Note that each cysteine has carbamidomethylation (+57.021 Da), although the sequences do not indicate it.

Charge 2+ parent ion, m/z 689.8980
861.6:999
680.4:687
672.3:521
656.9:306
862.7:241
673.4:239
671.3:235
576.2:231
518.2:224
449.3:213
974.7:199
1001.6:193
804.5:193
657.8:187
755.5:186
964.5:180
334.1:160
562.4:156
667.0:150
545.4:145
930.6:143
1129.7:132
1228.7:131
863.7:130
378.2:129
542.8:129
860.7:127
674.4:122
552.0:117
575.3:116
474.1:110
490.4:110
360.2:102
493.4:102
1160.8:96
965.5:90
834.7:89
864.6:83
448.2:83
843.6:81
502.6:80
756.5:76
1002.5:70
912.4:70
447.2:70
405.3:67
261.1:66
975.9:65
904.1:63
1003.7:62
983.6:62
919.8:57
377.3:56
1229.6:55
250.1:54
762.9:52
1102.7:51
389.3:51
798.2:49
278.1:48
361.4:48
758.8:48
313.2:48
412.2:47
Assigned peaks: [(861.6, "y_8"), (680.4, "prec-18^2+"), (862.7, "y_8 M+1"), (518.2, "b_5"), (449.3, "y_4"), (974.7, "y_9"), (1001.6, "b_10"), (804.5, "y_7"), (334.1, "b_3"), (562.4, "y_5"), (545.4, "y_5-17"), (930.6, "b_9"), (1129.7, "b_11"), (1228.7, "b_12"), (378.2, "y_3"), (575.3, "b_6"), (490.4, "a_5"), (360.2, "y_3-18"), (1160.8, "y_11"), (843.6, "y_8-18"), (1002.5, "b_10 M+1"), (912.4, "b_9-18"), (405.3, "b_4"), (975.9, "y_9 M+1"), (983.6, "b_10-18"), (377.3, "a_4"), (1229.6, "b_12 M+1"), (250.1, "y_2")]
Peptide matches:
1. FADALGLELAQVK[Label:2H(4)] | 0.99
Molecular formula: C63H99[2H]4N15O19 | Monoisotopic mass: 1377.7806 Da | Explained intensity: 53% | Bonds covered: 10 of 12 | Protein match: Protein phosphatase 1 regulatory subunit 3D (PPP1R3D, O95685) | Residues: 105-117 | Order not fixed by the main ion series: F1-A2, L7-E8

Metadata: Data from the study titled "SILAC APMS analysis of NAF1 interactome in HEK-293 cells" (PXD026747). Source species: Homo sapiens. Sample details: strain: Flp-In T-REx 293; material: cells; time: 3 h induction. Digested with trypsin. The measurements were made on LTQ Orbitrap Elite. Expect fragment mass errors of up to 0.5 m/z.